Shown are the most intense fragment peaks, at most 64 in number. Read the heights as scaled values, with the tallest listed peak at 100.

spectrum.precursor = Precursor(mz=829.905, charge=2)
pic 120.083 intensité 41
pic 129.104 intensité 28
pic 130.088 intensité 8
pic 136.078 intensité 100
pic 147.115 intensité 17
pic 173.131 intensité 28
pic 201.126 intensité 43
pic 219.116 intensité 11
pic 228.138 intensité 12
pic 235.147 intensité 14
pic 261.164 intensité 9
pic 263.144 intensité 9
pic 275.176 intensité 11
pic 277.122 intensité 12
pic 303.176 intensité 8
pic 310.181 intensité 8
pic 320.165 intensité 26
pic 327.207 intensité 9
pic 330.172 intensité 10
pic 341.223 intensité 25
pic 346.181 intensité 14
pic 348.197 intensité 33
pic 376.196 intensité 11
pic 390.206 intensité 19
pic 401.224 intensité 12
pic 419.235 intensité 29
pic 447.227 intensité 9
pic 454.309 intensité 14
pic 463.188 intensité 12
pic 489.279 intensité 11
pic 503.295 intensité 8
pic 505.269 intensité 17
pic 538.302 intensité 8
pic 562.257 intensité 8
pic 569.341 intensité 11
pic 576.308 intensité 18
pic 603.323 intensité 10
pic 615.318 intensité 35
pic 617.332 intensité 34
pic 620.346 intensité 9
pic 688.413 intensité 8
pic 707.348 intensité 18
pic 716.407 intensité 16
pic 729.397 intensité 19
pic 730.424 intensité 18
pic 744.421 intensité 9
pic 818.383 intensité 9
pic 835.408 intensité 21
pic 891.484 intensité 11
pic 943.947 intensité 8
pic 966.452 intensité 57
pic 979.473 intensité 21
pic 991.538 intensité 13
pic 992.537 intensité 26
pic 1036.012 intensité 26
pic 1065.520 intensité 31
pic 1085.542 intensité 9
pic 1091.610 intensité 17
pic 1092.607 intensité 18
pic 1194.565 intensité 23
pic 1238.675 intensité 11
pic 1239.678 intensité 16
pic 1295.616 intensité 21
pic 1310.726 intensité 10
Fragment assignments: y1 +K at 147.115; y3 +GA at 275.176; y5 +TE at 505.269; y6 +A at 576.308; y7 +M at 707.348; y8 +Q at 835.408; y9 +M at 966.452; y10 +V at 1065.520; y11 +E at 1194.565; y12 +T at 1295.616; b2 +IS at 201.126; y1-H2O at 129.104; y1-NH3 at 130.088; y8-NH3 at 818.383; b3-H2O at 346.181; b4-H2O at 447.227; a2 at 173.131; internal-TEV at 330.172; imm Y at 136.078
Best hit: ISYTEVMQMATEGAK (99%)
Mods: none
Chemical formula: C70H115N17O25S2
Intensity explained: 40%
Order taken from the database: I1-S2, T11-E12, G13-A14
Likely interfering peptide: SLFAFVTFKPQNEK [z=2] - b3 at 348.197; y3 at 390.206; b4 at 419.235; y5 at 615.318; y8 at 991.538

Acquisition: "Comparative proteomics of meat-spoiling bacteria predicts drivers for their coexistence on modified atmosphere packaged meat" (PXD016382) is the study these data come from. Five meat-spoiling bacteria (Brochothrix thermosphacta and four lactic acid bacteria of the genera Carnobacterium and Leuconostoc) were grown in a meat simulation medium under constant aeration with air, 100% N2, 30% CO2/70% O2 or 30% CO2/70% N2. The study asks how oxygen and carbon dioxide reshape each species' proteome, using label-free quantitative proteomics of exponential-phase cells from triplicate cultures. The sample: material: bacterial cells; medium: meat simulation medium; time: exponential growth phase. The enzyme used for digestion was trypsin. Spectra were recorded on Q Exactive HF-X using HCD fragmentation.